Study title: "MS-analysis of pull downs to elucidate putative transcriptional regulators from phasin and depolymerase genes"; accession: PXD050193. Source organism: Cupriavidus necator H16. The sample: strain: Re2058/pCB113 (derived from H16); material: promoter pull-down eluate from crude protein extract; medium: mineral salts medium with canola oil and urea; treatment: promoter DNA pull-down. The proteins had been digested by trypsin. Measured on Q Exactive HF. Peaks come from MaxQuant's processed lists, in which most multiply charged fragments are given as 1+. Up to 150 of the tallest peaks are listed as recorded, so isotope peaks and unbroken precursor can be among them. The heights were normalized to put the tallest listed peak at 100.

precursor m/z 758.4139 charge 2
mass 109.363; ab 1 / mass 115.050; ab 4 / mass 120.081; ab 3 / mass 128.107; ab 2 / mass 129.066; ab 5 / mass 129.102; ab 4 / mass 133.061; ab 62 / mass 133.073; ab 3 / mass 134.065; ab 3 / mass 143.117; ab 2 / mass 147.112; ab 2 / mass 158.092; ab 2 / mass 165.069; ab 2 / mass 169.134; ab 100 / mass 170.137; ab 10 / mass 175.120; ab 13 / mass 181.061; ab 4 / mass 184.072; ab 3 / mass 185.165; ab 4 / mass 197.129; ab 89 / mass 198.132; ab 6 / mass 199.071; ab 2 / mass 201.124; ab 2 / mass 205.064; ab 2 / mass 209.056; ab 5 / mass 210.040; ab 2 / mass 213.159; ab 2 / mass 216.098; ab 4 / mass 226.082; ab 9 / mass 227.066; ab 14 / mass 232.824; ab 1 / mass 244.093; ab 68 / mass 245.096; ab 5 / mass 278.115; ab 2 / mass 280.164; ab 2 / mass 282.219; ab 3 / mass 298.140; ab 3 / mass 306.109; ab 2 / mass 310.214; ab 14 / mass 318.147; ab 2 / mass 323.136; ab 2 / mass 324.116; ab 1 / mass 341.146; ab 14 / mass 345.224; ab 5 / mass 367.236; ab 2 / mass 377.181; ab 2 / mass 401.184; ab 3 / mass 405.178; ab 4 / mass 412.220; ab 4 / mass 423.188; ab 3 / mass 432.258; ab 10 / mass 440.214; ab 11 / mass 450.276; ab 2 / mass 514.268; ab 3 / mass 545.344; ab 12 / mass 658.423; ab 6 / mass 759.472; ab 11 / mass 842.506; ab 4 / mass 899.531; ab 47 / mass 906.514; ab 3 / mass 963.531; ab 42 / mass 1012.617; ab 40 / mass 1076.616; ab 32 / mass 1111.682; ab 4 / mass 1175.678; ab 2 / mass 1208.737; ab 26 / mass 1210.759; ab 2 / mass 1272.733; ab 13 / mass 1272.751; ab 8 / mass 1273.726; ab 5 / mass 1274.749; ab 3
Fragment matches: 244.093 b2 | 899.531 y9-CH4SO | 963.531 y9 | 1012.617 y10-CH4SO | 1076.616 y10 | 1208.737 y12-CH4SO | 310.214 int(PVI) | 341.146 b3 | 227.066 b2-NH3 | 175.120 y1 | 1272.733 y12 | 545.344 y5 | 440.214 b4 | 432.258 y4 | 226.082 b2-H2O | 658.423 y6 | 245.096 b2 M+1 | 1273.726 y12 M+1 | 345.224 y3 | 412.220 a4 | 1111.682 y11-CH4SO | 216.098 a2 | 842.506 y8-CH4SO | 514.268 int(PVIGM[Oxidation]) | 906.514 y8 | 423.188 b4-NH3 | 1175.678 y11 | 367.236 int(PVIG) | 158.092 y1-NH3 | 323.136 b3-H2O | 318.147 int(IGM[Oxidation]) | 324.116 b3-NH3
Assignment: DQPVIGM[Oxidation]TILSGLR [99%]
PTMs: oxidation on M7; Chemical formula: C65H114N18O21S; Monoisotopic mass: 1514.8127 Da; Bond coverage: 10 of 13; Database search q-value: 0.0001; Protein match: DUF2147 domain-containing protein (H16_A3181, Q0K6W5); Taxon: Cupriavidus necator; Order not shown by the fragments: D1-Q2, M7-T8, G12-L13